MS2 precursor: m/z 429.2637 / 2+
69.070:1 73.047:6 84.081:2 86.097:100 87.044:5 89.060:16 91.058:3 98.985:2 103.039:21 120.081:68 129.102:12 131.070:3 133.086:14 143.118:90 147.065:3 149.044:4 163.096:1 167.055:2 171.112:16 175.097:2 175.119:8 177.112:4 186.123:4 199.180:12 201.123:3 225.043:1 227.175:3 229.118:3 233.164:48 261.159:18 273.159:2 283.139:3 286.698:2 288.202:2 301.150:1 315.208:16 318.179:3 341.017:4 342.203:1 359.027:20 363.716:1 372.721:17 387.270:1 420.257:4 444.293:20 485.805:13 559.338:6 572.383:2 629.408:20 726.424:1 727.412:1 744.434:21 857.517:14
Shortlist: {"IDGKGVLR": 0.99}
Modifications: none
Molecular formula: C37H68N12O11
Calculated mass: 856.5131 Da
Cleavages seen: 7 of 7
Protein: Peroxiredoxin-2 (PRDX2, P32119)
Position in protein: 132-139
Protein's organism: Homo sapiens
Annotation: 175.119 (y1), 288.202 (y2), 387.270 (y3), 444.293 (y4), 572.383 (y5), 286.698 (y5^2+), 629.408 (y6), 315.208 (y6^2+), 744.434 (y7), 372.721 (y7^2+), 229.118 (b2), 726.424 (y7-18), 727.412 (y7-17), 363.716 (y7-18^2+), 201.123 (a2), 420.257 (precursor-18^2+), 857.517 (precursor), 301.150 (int(DGK)), 84.081 (immonium K-17), 86.097 (immonium L/I)

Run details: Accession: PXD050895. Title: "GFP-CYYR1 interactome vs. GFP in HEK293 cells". The material is from Homo sapiens. Sample conditions: strain: HEK293; material: cell lysate; extract: GFP-Trap affinity pull-down. Proteolytic enzyme: trypsin. Setup: Q Exactive HF-X, HCD.